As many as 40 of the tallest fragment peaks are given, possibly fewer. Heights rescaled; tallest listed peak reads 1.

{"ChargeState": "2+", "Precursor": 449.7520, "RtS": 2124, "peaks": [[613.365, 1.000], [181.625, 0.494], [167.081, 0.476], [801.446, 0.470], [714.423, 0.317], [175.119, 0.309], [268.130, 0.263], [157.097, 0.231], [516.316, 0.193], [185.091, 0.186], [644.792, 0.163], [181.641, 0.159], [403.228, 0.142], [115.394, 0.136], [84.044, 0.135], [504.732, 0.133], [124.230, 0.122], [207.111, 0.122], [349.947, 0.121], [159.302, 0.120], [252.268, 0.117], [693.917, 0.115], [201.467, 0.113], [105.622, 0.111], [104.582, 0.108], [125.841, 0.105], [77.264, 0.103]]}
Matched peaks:
y1 175.119
y3 403.228
y4 516.316
y5 613.365
y6 714.423
y7 801.446
b2 185.091
b2-H2O 167.081
b3-H2O 268.130
a2 157.097
Interpretation: PSTPLIDR
Assignment confidence: almost certain
Calculated monoisotopic mass: 897.4920 Da
Precursor mass error: -2.8 ppm
Cleavages seen: 6 of 7
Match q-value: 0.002
Measured neutral mass: 897.489 Da

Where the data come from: The sample was obtained from Arabidopsis thaliana. Experimental condition: genotype: DCS1 overexpression (YFP tag); treatment: immunoprecipitation bait DCS1 (YFP tag). Proteolytic enzyme: trypsin. The fragmentation method was HCD, and the measurements were made on Orbitrap Fusion.